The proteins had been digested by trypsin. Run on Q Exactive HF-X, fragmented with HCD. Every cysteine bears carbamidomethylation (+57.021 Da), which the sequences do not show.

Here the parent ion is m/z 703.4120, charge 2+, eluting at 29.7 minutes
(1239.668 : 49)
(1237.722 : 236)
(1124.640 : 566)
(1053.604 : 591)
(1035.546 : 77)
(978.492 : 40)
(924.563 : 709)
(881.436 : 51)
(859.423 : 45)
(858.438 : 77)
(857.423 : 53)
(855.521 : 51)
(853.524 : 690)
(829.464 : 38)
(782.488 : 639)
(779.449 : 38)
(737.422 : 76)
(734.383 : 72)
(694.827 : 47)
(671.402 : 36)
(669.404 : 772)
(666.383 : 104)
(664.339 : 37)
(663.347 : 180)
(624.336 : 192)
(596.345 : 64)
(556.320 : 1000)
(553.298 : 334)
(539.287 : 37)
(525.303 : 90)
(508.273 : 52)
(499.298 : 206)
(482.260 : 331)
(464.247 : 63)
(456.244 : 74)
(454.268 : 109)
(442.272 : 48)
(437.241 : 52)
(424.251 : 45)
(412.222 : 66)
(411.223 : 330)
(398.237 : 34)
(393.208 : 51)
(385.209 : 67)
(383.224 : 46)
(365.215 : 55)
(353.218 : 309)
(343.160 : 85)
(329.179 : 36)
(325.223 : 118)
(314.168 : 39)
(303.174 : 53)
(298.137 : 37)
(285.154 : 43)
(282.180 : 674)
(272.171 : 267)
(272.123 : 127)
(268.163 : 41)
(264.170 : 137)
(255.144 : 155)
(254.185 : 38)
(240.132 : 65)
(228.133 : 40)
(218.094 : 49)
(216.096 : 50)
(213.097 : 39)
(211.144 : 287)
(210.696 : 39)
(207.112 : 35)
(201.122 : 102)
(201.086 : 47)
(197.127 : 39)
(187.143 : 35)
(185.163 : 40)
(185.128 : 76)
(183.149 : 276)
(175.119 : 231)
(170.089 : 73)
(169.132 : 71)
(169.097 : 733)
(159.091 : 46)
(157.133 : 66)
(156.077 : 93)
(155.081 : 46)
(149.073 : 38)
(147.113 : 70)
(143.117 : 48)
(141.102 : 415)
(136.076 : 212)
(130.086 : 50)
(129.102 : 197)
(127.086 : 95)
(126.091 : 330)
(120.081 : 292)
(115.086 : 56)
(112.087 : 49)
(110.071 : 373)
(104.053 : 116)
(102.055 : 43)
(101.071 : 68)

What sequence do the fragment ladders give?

Precursor record: m/z 703.4120 | charge 2+ | neutral mass 1404.809 Da.

y ions, from the C-terminus, starting at water plus a proton (19.018):
y1 175.119: +156.101 = R
y2 272.171: +97.052 = P
y 442.272: +170.101 = a gap (could be A + V, or G + L/I, in either order)
y 499.298: +57.026 = G
y 556.320: +57.022 = G
y 669.404: +113.084 = L/I
y 782.488: +113.084 = L/I
y 853.524: +71.036 = A
y 924.563: +71.039 = A
y 1053.604: +129.041 = E
y 1124.640: +71.036 = A
y 1237.722: +113.082 = L/I
MH+ minus the last y ion: 168.09 = a gap (could be A + P, in either order)

Series: b; read from: N-terminus; start: a proton (1.007):
b2 169.097: +168.090 = a gap (could be A + P, in either order)
b3 282.180: +113.083 = L/I
b4 353.218: +71.038 = A
b5 482.260: +129.042 = E
b6 553.298: +71.038 = A
b7 624.336: +71.038 = A
b8 737.422: +113.086 = L/I

Reading, N- to C-terminus: <168.090>LAEAALLGG<170.101>PR (unresolved stretches are given as masses). Read L as L or I.

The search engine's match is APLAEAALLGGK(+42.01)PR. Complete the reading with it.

- AP: calculated 168.090, observed 168.090
- K(+42.01): calculated 170.106, observed 170.101
The peptide's calculated mass is 1404.809 Da.

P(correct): 99%
Assignments: y1 175.119; y2 272.171; y3 442.272; y4 499.298; y5 556.320; y6 669.404; y7 782.488; y8 853.524; y9 924.563; y10 1053.604; y11 1124.640; y12 1237.722; b2 169.097; b3 282.180; b4 353.218; b5 482.260; b6 553.298; b7 624.336; b8 737.422; y2-17 255.144; y9-17^2 454.268; b3-18 264.170; b5-18 464.247; a2 141.102; a3 254.185; a4 325.223; a6 525.303; int LA-28 157.133; int PL-28 183.149; int LA 185.128; int AE 201.086; int PL 211.144; int GK(+42.01) 228.133; int K(+42.01)P 268.163; int AEA 272.123; int GGK(+42.01) 285.154; int AEAA 343.160; int LAEA 385.209; int LGGK(+42.01) 398.237; int PLAE 411.223; Imm-E 102.055; Imm-R-17 112.087; Imm-K(ac)-17 126.091; Imm-K(ac) 143.117